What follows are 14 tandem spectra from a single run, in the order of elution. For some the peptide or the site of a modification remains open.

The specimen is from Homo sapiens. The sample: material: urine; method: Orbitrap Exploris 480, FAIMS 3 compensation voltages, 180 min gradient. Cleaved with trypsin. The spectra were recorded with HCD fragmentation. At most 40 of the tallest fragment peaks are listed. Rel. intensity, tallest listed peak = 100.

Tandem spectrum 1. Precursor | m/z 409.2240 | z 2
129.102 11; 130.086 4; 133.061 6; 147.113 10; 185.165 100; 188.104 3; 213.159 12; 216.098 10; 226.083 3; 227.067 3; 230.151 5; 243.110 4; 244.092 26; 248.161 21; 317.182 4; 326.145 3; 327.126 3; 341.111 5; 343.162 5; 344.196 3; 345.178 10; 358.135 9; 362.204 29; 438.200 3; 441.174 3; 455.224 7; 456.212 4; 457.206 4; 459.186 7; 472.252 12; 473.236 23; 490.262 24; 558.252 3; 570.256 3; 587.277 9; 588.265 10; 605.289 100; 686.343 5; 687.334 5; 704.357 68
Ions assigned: 147.11 = y1 | 248.16 = y2 | 362.20 = y3 | 490.26 = y4 | 605.29 = y5 | 704.36 = y6 | 213.16 = b2 | 129.10 = y1-18 | 130.09 = y1-17 | 230.15 = y2-18 | 344.20 = y3-18 | 345.18 = y3-17 | 472.25 = y4-18 | 473.24 = y4-17 | 587.28 = y5-18 | 588.27 = y5-17 | 686.34 = y6-18 | 687.33 = y6-17 | 185.17 = a2 | 188.10 = int NT-28 | 216.10 = int NT | 243.11 = int QN | 244.09 = int DQ | 343.16 = int VDQ | 358.14 = int DQN | 457.21 = int VDQN | 459.19 = int DQNT
Sequence: IVDQNTK, very high, 99%
Modified residues: none
Chemical formula: C34H60N10O13
Share of listed intensity explained: 91%
Protein match: Carboxypeptidase E (CPE, P16870)
Order taken from the database: none

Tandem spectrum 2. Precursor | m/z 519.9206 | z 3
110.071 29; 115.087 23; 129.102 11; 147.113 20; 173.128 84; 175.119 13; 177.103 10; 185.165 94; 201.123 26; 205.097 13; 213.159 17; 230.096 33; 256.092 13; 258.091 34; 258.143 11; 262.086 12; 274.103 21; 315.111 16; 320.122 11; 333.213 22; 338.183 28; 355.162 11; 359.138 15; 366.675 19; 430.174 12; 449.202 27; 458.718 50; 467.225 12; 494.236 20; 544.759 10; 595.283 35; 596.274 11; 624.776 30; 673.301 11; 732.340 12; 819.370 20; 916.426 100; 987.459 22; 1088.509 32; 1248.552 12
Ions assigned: 175.12 = y1 | 338.18 = y2 | 467.23 = y3 | 595.28 = y4 | 732.34 = y5 | 366.68 = y5^2+ | 819.37 = y6 | 916.43 = y7 | 458.72 = y7^2+ | 987.46 = y8 | 494.24 = y8^2+ | 1088.51 = y9 | 544.76 = y9^2+ | 1248.55 = y10 | 624.78 = y10^2+ | 673.30 = y11^2+ | 449.20 = y11^3+ | 213.16 = b2 | 185.17 = a2 | 230.10 = int PC(+57.02)-28 | 258.09 = int PC(+57.02) | 262.09 = int C(+57.02)T | 359.14 = int PC(+57.02)T | 430.17 = int PC(+57.02)TA | 110.07 = imm(H)
Sequence: LVPC(+57.02)TAPSHQEYR, very high, 99%
Modified residues: carbamidomethylation on C4
Chemical formula: C67H104N20O21S
Share of listed intensity explained: 70%
Protein match: FRAS1-related extracellular matrix protein 2 (FREM2, Q5SZK8)
Order taken from the database: L1-V2

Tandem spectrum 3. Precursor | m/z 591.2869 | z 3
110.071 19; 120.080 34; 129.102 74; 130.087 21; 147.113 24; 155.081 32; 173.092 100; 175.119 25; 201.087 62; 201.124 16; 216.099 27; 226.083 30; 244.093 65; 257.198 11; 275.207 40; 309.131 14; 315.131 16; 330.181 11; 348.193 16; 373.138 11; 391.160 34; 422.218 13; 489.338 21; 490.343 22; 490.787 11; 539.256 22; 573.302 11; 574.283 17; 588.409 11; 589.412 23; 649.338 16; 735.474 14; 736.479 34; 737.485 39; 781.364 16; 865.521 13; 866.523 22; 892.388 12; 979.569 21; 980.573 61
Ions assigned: 175.12 = y1 | 539.26 = y4 | 781.36 = y6 | 309.13 = b3 | 422.22 = b4 | 649.34 = b6 | 892.39 = y7-17 | 110.07 = imm(H)
Sequence: NGHLLNVDQNQNSYR, high, 90%
Modified residues: none
Chemical formula: C73H114N26O26
Share of listed intensity explained: 13%
Protein match: Hemicentin-1 (HMCN1, Q96RW7)
Order taken from the database: N1-H3, L5-N6, V7-Q9, N10-Q11, N12-Y14

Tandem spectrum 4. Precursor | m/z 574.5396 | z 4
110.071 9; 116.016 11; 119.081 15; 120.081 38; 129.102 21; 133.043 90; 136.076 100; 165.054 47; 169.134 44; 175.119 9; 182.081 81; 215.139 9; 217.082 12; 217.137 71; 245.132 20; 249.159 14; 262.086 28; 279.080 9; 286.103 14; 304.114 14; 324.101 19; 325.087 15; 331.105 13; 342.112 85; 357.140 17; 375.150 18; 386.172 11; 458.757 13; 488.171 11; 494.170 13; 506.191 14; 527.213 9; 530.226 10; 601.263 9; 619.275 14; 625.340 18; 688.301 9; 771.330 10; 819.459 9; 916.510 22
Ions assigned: 819.46 = y8 | 916.51 = y9 | 458.76 = y9^2+ | 129.10 = y1-18 | 215.14 = a2 | 120.08 = imm(F)
Sequence: LENKDSTFLDESPSESAGLKK, low, 60%

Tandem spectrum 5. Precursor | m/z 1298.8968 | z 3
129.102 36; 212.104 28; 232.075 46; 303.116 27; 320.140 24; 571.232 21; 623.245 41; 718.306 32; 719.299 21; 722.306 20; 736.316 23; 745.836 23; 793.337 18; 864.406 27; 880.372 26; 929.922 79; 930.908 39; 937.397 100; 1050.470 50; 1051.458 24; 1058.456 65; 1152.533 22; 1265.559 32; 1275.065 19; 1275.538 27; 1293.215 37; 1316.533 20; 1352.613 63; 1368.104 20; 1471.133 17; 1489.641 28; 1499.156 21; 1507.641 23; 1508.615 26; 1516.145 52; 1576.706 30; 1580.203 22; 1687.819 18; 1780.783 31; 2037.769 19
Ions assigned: 623.25 = y4 | 722.31 = y5 | 793.34 = y6 | 880.37 = y7 | 937.40 = y8 | 1050.47 = y9 | 1265.56 = y11 | 1352.61 = y12 | 1489.64 = y13 | 1576.71 = y14 | 929.92 = y17^2+ | 1058.46 = y19^2+ | 1516.15 = y28^2+ | 1580.20 = y29^2+ | 232.08 = b2 | 303.12 = b3 | 736.32 = b7 | 864.41 = b8 | 1780.78 = b34^2+ | 1507.64 = y28-17^2+ | 571.23 = b6-18 | 718.31 = b7-18 | 1471.13 = b28-17^2+ | 1499.16 = b29-18^2+ | 1293.22 = prec-17^3+
Sequence: AC(+57.02)AQGTFKPLSGEGSC(+57.02)QPC(+57.02)PANSHSNTIGSAVC(+57.02)QC(+57.02)R, high, 90%
Modified residues: carbamidomethylation on C2, carbamidomethylation on C16, carbamidomethylation on C19, carbamidomethylation on C33 and carbamidomethylation on C35
Chemical formula: C155H248N52O56S5
Share of listed intensity explained: 72%
Protein match: Ephrin type-B receptor 4 (EPHB4, P54760)
Order taken from the database: A1-C2, Q4-F7, P9-Q17, P18-C19, P20-N22, N26-T27, C33-Q34, C35-R36

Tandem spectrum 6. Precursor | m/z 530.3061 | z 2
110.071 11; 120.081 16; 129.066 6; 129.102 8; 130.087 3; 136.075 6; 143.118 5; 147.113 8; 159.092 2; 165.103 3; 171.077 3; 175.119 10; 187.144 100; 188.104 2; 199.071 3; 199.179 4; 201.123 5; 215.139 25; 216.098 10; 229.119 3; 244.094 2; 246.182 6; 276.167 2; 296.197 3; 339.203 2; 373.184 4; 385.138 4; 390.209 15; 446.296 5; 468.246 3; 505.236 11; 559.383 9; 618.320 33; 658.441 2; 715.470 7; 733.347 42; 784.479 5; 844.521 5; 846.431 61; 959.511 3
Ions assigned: 147.11 = y1 | 246.18 = y2 | 446.30 = y4 | 559.38 = y5 | 658.44 = y6 | 715.47 = y7 | 844.52 = y8 | 216.10 = b2 | 129.10 = y1-18 | 130.09 = y1-17 | 199.07 = b2-17 | 385.14 = b4-17 | 188.10 = a2
Sequence: TNEGVLSIVK, high, 90%
Modified residues: none
Chemical formula: C46H82N12O16
Share of listed intensity explained: 16%
Protein match: Cadherin-15 (CDH15, P55291)
Order taken from the database: T1-N2, S7-I8
Likely interfering peptide: TLLDIDNTR (2+, m/z 530.78): 175.12 = y1 | 215.14 = b2 | 276.17 = y2 | 390.21 = y3 | 505.24 = y4 | 618.32 = y5 | 733.35 = y6 | 846.43 = y7 | 959.51 = y8

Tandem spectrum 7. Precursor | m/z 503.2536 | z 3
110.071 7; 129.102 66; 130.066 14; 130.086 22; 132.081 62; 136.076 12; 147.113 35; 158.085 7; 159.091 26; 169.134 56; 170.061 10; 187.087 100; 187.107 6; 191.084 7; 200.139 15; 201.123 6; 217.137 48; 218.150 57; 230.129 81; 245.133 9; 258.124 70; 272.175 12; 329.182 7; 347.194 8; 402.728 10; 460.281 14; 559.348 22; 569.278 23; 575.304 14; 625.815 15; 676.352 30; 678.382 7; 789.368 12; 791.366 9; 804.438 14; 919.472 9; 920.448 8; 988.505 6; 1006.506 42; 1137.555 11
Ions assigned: 147.11 = y1 | 218.15 = y2 | 347.19 = y3 | 460.28 = y4 | 575.30 = y5 | 676.35 = y6 | 804.44 = y7 | 402.73 = y7^2+ | 919.47 = y8 | 1006.51 = y9 | 1137.56 = y10 | 569.28 = y10^2+ | 625.82 = y11^2+ | 258.12 = b2 | 129.10 = y1-18 | 130.09 = y1-17 | 200.14 = y2-18 | 201.12 = y2-17 | 329.18 = y3-18 | 988.51 = y9-18 | 230.13 = a2 | 217.14 = int LM-28 | 245.13 = int LM | 159.09 = imm(W)
Sequence: AWLMSDKTDLEAK, very high, 99%
Modified residues: none
Chemical formula: C66H106N16O22S
Share of listed intensity explained: 65%
Protein match: Mannosyl-oligosaccharide 1,2-alpha-mannosidase IA (MAN1A1, P33908)
Order taken from the database: A1-W2

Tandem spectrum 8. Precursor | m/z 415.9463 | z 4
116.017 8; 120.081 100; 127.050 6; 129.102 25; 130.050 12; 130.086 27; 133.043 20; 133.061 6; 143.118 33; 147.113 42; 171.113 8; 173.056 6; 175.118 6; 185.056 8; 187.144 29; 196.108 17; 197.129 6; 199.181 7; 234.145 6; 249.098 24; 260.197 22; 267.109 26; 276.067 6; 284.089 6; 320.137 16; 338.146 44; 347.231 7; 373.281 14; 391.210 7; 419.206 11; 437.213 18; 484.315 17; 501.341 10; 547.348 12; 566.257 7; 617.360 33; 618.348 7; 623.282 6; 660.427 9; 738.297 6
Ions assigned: 147.11 = y1 | 260.20 = y2 | 373.28 = y3 | 187.14 = y3^2+ | 501.34 = y4 | 267.11 = b2 | 338.15 = b3 | 437.21 = b4 | 566.26 = b5 | 623.28 = b6 | 129.10 = y1-18 | 130.09 = y1-17 | 484.32 = y4-17 | 249.10 = b2-18 | 320.14 = b3-18 | 419.21 = b4-18 | 143.12 = int AV-28 | 171.11 = int AV | 173.06 = int GD | 276.07 = int DC(+57.02) | 120.08 = imm(F) | 133.04 = imm(C(cam))
Sequence: EHAVEGDC(+57.02)DFQLLK, very high, 99%
Modified residues: carbamidomethylation on C8
Chemical formula: C71H109N19O25S
Share of listed intensity explained: 75%
Protein match: Alpha-2-HS-glycoprotein (AHSG, P02765)
Order taken from the database: E1-H2, D7-F10

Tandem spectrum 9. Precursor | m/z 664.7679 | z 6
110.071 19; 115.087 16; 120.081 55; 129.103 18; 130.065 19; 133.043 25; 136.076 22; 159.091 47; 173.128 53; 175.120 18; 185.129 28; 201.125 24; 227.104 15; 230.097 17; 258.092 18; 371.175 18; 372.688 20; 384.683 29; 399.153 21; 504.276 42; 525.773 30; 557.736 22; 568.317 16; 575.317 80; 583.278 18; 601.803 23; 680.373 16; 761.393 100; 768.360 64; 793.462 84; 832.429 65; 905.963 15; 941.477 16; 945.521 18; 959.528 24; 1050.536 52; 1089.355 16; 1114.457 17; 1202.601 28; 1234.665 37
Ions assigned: 175.12 = y1 | 768.36 = y6 | 384.68 = y6^2+ | 1114.46 = y9 | 557.74 = y9^2+ | 1089.36 = b9 | 110.07 = imm(H) | 133.04 = imm(C(cam)) | 159.09 = imm(W)
Sequence: GDGWHC(+57.02)EC(+57.02)SPGSC(+57.02)GPGLDC(+57.02)VPEGDALVC(+57.02)ADPC(+57.02)QAHR, low, 60%
Likely interfering peptide: LAVTTHGLPC(+57.02)LAWASAQAK (3+, m/z 665.69): 185.13 = b2 | 504.28 = y5 | 575.32 = y6 | 680.37 = b7 | 761.39 = y7 | 793.46 = b8 | 832.43 = y8 | 945.52 = y9 | 1202.60 = y11 | 1234.67 = b12

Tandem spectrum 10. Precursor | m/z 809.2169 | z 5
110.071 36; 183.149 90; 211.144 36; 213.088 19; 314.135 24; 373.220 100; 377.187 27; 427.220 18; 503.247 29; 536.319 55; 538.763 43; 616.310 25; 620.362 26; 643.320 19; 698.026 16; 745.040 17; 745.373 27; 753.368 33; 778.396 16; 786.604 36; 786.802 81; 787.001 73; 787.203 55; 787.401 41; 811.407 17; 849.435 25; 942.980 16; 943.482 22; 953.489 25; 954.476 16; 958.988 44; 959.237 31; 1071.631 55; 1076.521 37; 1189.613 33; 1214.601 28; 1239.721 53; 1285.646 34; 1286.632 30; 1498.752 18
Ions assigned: 373.22 = y3 | 616.31 = y5 | 753.37 = y6 | 377.19 = y6^2+ | 953.49 = y8 | 1214.60 = y11 | 1285.65 = y12 | 643.32 = y12^2+ | 1498.75 = y14 | 786.60 = y37^5+ | 211.14 = b2 | 943.48 = b27^3+ | 849.44 = y7-17 | 183.15 = a2 | 314.14 = int PDT | 427.22 = int PDTL | 110.07 = imm(H) | 786.80 = y37^5+ 13C | 787.00 = y37^5+ 13C2 | 787.20 = y37^5+ 13C3
Sequence: LPPDTLLQQVTLSHGGPENPHNVVNVAGGFSLHQDPTR, low, 60%

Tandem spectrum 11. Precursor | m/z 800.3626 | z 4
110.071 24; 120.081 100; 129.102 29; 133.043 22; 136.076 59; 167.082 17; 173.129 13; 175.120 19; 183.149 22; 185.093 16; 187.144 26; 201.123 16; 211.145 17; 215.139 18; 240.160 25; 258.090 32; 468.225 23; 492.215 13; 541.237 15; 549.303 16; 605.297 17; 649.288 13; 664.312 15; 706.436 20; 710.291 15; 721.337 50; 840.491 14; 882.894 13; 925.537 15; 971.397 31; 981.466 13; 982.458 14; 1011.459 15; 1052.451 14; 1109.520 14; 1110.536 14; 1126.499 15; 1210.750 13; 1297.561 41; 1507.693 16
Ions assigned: 175.12 = y1 | 710.29 = y7 | 971.40 = y10 | 1297.56 = y13 | 649.29 = y13^2+ | 1507.69 = y15 | 882.89 = y17^2+ | 492.22 = b5 | 605.30 = b6 | 1052.45 = b10 | 541.24 = y11-18^2+ | 468.23 = int PC(+57.02)PL | 120.08 = imm(F) | 133.04 = imm(C(cam))
Sequence: SGSM(+15.99)LISEAC(+57.02)VPSVPC(+57.02)PLPTQGGFSSC(+57.02)SGGR, high, 90%
Modified residues: oxidation on M4, carbamidomethylation on C10, carbamidomethylation on C16 and carbamidomethylation on C27
Chemical formula: C131H212N38O47S4
Share of listed intensity explained: 40%
Protein match: Keratin, type II cuticular Hb4 (KRT84, Q9NSB2)
Order taken from the database: S1-L5, S7-C10, V11-V14, P15-C16, P17-L18, P19-Q21, G22-F24, S25-G30

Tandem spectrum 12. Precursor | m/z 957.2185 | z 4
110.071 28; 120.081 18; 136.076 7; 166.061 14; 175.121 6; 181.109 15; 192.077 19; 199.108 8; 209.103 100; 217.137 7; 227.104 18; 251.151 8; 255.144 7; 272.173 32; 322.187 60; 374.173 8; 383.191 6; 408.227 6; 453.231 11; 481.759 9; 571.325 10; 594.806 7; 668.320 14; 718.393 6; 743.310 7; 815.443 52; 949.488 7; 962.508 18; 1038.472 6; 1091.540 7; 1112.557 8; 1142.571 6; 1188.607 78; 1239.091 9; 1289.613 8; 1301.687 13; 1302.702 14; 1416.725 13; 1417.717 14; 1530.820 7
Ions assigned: 175.12 = y1 | 272.17 = y2 | 571.33 = y5 | 718.39 = y6 | 815.44 = y7 | 408.23 = y7^2+ | 962.51 = y8 | 481.76 = y8^2+ | 1091.54 = y9 | 1188.61 = y10 | 594.81 = y10^2+ | 1301.69 = y11 | 1416.73 = y12 | 209.10 = b2 | 322.19 = b3 | 453.23 = b4 | 668.32 = b6 | 383.19 = b7^2+ | 949.49 = b9 | 1112.56 = b10 | 1142.57 = b30^3+ | 255.14 = y2-17 | 1038.47 = b18-17^2+ | 181.11 = a2 | 199.11 = int TP | 227.10 = int PE | 251.15 = int HL | 374.17 = int PEF | 110.07 = imm(H) | 120.08 = imm(F) | 136.08 = imm(Y) | 1302.70 = y11 13C | 1417.72 = y12 13C
Sequence: AHLMSQPLAYHTPDC(+57.02)NKQGFIDLPEFPFGLEPR, very high, 99%
Modified residues: carbamidomethylation on C15
Chemical formula: C174H257N45O49S2
Share of listed intensity explained: 90%
Protein match: Betaine--homocysteine S-methyltransferase 1 (BHMT, Q93088)
Order taken from the database: A1-H2, S5-Q6, L8-A9, H11-I21, G29-L30

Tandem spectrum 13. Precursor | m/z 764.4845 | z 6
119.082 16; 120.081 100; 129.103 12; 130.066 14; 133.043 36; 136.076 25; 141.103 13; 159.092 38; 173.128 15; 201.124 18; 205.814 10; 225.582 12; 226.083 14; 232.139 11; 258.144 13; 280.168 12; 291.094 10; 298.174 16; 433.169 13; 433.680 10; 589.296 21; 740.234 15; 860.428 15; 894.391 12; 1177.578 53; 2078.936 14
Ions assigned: 860.43 = y7 | 1177.58 = y10 | 589.30 = y10^2+ | 740.23 = b7 | 129.10 = y1-18 | 258.14 = y2-18 | 130.07 = y2-17^2+ | 173.13 = int LS-28 | 201.12 = int LS | 298.17 = int PLS | 433.17 = int PGYD | 120.08 = imm(F) | 133.04 = imm(C(cam)) | 136.08 = imm(Y) | 159.09 = imm(W)
Sequence: TC(+57.02)SGC(+57.02)SSPDNGGC(+57.02)SQLC(+57.02)VPLSPVSWEC(+57.02)DC(+57.02)FPGYDLQLDEK, low, 60%

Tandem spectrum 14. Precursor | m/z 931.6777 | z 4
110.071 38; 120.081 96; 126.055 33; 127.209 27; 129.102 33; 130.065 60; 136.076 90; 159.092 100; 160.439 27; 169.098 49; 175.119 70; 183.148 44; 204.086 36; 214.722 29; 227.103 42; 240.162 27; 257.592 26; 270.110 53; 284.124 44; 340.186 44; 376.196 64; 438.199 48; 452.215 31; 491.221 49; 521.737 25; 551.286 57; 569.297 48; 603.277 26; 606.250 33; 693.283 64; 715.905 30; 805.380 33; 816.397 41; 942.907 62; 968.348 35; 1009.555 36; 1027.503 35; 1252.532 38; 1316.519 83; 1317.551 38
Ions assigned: 175.12 = y1 | 376.20 = y4 | 491.22 = y5 | 606.25 = y6 | 693.28 = y7 | 1316.52 = y12 | 942.91 = y18^2+ | 816.40 = b8 | 1027.50 = b10 | 270.11 = int PDG | 340.19 = int PEI | 438.20 = int PNPE | 551.29 = int PNPEI | 569.30 = int PDGSLV | 120.08 = imm(F) | 159.09 = imm(W)
Sequence: VDC(+57.02)VATGLPNPEISWSLPDGSLVNSFM(+15.99)QSDDSGGR, high, 90%
Modified residues: carbamidomethylation on C3 and oxidation on M27
Chemical formula: C157H243N43O58S2
Share of listed intensity explained: 51%
Protein match: Matrix-remodeling-associated protein 5 (MXRA5, Q9NR99)
Order taken from the database: V1-L8, P9-N10, P11-L17, P18-V23, N24-Q28, S32-G34